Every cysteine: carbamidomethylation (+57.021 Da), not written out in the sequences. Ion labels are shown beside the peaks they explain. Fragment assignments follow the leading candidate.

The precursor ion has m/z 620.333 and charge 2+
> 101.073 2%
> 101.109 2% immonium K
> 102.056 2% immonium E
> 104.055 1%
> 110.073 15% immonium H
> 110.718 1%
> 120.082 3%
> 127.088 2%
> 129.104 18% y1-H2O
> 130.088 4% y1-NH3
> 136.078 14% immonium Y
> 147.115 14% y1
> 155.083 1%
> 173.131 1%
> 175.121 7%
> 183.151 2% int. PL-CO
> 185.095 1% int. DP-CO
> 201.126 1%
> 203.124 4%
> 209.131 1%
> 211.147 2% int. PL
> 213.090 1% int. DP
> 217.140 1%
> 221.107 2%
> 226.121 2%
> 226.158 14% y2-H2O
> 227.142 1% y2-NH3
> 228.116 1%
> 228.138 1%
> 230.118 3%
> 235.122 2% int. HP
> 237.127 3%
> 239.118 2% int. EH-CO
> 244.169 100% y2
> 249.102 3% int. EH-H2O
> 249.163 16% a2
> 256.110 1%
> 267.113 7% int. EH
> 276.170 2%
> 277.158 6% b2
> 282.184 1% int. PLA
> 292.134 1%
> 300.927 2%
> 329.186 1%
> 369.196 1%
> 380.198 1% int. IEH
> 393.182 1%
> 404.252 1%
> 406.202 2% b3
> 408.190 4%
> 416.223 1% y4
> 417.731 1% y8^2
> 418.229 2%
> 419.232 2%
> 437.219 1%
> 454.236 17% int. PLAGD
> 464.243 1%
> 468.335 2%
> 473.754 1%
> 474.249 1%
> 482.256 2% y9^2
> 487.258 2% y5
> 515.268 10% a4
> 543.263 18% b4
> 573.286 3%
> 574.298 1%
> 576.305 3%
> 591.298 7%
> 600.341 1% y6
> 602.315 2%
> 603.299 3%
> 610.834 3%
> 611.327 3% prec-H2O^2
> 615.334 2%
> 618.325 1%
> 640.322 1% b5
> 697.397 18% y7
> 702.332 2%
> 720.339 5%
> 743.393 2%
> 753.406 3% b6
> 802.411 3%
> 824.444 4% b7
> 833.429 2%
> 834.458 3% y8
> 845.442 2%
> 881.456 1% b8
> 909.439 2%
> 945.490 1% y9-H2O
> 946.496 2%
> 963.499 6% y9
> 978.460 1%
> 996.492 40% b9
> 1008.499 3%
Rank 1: YIEHPLAGDPK - 0.99
Modified residues: none; Molecular formula: C57H86N14O17; Bond coverage: 9 of 10; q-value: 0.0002; Protein match: Pseudouridine synthase (rluD, A0A1D2LDF9); Protein positions: 242-252; Neutral mass: 1238.651 Da

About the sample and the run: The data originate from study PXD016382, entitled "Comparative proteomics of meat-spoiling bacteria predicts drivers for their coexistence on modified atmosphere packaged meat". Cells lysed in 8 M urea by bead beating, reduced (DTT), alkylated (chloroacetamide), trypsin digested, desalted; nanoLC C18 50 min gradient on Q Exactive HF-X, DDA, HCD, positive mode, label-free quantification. Recorded for this sample: material: bacterial cells; medium: meat simulation medium; time: exponential growth phase. The digest was prepared with trypsin. Tandem mass spectra were obtained on Q Exactive HF-X by means of HCD fragmentation.